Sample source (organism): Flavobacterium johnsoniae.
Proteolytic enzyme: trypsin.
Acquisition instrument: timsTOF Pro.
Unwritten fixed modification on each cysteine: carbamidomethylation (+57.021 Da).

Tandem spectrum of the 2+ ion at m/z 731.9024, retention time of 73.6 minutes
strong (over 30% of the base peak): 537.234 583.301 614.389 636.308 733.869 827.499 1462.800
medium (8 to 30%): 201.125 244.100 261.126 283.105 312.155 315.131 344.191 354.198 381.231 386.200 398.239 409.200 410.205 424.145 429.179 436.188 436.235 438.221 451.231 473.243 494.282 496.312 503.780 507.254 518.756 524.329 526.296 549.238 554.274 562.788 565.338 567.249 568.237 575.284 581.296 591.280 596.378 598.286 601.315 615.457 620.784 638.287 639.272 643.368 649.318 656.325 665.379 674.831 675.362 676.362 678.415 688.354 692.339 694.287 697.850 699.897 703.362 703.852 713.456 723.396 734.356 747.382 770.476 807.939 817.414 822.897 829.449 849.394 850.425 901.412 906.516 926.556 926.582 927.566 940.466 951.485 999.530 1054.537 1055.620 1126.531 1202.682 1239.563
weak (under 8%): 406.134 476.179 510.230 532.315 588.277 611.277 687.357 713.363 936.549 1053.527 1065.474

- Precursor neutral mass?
  1461.790 Da. Working: subtract the proton mass 1.00728 from the m/z, then multiply by 2.

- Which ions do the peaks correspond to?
  y2-NH3 at 201.125 | b2 at 261.126 | b4-CH4SO at 473.243 | b4 at 537.234 | y6-H2O at 596.378 | y6 at 614.389 | b5 at 636.308 | y13^2 at 675.362 | y7 at 713.456 | prec-NH3^2 at 723.396 | y8 at 770.476 | y9 at 827.499 | y10 at 926.556 | y11 at 1055.620 | y12 at 1202.682 | prec at 1462.800

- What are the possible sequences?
  IM[Oxidation]FEVGGVPLSVAK - 99%

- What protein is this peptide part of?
  Large ribosomal subunit protein uL16 (rplP, A5FMZ3), residues 104 to 117.

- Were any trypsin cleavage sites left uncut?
  It has none.

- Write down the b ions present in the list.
  b2, b4 and b5.